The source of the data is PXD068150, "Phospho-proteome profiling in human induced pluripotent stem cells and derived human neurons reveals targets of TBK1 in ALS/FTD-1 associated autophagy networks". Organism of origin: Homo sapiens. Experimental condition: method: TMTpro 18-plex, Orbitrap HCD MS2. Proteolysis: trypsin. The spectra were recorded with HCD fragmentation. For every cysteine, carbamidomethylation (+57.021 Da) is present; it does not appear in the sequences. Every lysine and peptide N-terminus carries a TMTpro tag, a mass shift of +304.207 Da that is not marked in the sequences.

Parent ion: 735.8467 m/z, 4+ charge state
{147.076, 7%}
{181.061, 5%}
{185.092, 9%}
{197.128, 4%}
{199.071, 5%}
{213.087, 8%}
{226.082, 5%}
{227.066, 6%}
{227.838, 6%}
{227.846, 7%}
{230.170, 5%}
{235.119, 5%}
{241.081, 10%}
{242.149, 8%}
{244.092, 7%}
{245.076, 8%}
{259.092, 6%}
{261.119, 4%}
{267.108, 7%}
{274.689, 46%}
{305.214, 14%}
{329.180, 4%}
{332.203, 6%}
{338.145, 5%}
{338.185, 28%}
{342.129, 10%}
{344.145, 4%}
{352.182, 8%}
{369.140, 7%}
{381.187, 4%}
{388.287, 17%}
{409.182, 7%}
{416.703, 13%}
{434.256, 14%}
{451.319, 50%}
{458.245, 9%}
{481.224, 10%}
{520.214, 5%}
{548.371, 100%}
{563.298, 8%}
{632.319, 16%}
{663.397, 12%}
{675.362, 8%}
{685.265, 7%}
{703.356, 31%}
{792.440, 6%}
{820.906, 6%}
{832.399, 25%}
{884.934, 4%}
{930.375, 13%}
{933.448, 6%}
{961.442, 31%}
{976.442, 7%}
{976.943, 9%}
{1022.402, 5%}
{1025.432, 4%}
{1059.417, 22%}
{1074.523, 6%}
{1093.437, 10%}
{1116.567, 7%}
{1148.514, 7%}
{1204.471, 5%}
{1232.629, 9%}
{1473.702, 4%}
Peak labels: 548.371 = y2; 451.319 = y1; 274.689 = y2^2; 703.356 = b4-H3PO4; 961.442 = b6-H3PO4; 832.399 = b5-H3PO4; 1059.417 = b6; 632.319 = b3-H3PO4; 305.214 = cleaved tag; 434.256 = b1; 930.375 = b5; 663.397 = y3; 342.129 = PDE internal; 241.081 = EE-H2O internal; 976.943 = b15-H3PO4^2+i; 1232.629 = y8; 185.092 = PD-CO internal; 213.087 = PD internal; 242.149 = LQ internal; 245.076 = DE internal; 563.298 = b2; 685.265 = PDEVED internal; 409.182 = AAEH internal; 267.108 = EH internal; 976.442 = b15-H3PO4^2; 259.092 = EE internal; 1074.523 = b7-H3PO4; 820.906 = y12^2; 332.203 = y3^2; 792.440 = y4; 227.066 = DE-H2O internal; 338.145 = AEH internal; 235.119 = HP internal; 1473.702 = b11-H3PO4; 884.934 = y13^2; 1025.432 = b15^2; 344.145 = DEV internal
Sequence: EES[+79.9663]AEELQAAEHPDEVEDPK
ID confidence: high
Other candidates: none found
Molecular formula: C109[13C]14H193N26[15N]4O50P; Backbone bonds with an ion: 12 of 19; Organism: Homo sapiens